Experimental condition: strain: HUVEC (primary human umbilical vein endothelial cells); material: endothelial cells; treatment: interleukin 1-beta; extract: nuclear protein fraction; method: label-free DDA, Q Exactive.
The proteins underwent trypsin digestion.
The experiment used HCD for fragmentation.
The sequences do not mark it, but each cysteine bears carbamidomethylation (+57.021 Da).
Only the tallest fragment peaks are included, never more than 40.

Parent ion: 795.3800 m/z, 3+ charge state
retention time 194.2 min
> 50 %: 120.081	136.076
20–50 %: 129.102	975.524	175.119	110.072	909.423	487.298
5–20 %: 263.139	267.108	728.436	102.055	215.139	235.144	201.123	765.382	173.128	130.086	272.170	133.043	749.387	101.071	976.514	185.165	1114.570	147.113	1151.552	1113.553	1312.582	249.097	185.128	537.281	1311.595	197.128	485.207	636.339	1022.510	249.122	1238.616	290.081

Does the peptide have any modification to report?
No, none to report.

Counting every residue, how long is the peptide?
Number of residues: 19.

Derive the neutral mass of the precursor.
Neutral mass: 2383.118 Da; formula: (m/z − 1.00728) × 3.

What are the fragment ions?
175.119 [y1 +R], 272.170 [y2 +P], 487.298 [y4 +SK], 749.387 [y6 +FD], 909.423 [y7 +C], 1022.510 [y8 +I], 1151.552 [y9 +E], 1311.595 [y10 +C], 267.108 [b2 +EH], 537.281 [b9++], 235.144 [y4-H2O++], 249.097 [b2-H2O], 102.055 [a1], 249.122 [int. FT], 290.081 [int. CE], 101.071 [immonium Q], 110.072 [immonium H], 120.081 [immonium F], 133.043 [immonium C(cam)]

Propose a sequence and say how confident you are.
EHQGIFTFLCEICFDSKPR, confident

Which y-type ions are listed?
y1, y2, y4, y6, y7, y8, y9 and y10.

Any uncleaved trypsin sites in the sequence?
No, none.

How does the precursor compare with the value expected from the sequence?
Theoretical m/z 795.3769; mass error +3.9 ppm.